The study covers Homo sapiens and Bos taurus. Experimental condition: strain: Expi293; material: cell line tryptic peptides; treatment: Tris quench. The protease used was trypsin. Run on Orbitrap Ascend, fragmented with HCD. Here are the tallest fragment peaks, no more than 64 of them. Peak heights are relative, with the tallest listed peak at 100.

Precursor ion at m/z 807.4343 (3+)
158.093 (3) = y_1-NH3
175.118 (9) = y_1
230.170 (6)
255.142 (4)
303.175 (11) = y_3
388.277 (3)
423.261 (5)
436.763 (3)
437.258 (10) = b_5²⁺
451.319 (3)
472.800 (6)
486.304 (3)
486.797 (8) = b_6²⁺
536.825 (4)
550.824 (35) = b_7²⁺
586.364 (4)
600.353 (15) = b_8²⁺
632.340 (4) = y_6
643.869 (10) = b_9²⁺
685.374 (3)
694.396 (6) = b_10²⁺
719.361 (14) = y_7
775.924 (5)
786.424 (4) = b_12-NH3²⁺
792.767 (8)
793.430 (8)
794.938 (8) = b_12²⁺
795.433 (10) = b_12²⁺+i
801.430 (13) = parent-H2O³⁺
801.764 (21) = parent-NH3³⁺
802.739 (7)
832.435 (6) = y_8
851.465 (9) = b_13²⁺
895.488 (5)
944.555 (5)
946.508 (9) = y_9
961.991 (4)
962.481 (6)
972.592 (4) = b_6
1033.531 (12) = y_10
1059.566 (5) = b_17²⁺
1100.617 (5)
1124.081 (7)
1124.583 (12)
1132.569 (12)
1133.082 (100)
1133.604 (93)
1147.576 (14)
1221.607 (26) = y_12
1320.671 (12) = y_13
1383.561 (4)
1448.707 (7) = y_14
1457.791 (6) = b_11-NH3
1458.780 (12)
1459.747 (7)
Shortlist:
1. [TMTpro]-RQGVQVQVSTSNISSLEGAR	very strong, 99%
Mods: a TMTpro tag on the N-terminus
Share of listed intensity explained: 43%
From protein: Fatty acid synthase (FASN, P49327)
Species: Homo sapiens